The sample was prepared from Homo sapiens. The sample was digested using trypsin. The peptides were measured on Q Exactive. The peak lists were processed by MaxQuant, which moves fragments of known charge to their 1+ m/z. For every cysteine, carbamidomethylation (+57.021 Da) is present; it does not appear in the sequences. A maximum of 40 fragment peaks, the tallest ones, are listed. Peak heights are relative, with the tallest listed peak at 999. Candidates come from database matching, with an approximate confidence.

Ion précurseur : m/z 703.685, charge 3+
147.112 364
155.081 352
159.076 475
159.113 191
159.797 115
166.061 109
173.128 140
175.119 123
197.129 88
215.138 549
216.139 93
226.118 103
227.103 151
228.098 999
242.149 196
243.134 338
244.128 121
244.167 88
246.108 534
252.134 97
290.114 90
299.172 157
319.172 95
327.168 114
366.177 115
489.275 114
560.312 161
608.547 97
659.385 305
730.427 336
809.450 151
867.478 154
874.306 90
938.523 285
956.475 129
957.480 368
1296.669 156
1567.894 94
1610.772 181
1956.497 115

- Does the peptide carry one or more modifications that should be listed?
  None to report.

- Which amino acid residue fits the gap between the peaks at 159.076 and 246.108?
  Observed 87.032, residue mass 87.032, matched to serine (S).

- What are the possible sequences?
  {"SASVGPPMEESVAHAVAAVGSR": 0.99}

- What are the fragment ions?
  155.08 [int(GP)], 159.08 [b2], 175.12 [y1], 226.12 [int(SVG-18)], 228.10 [b3-18], 242.15 [int(AVA)], 244.13 [int(SVG)], 246.11 [b3], 252.13 [int(GPP)], 299.17 [int(AAVG)], 319.17 [y3], 327.17 [b4-18], 489.28 [y5], 560.31 [y6], 659.39 [y7], 730.43 [y8], 867.48 [y9], 938.52 [y10], 1610.77 [y16]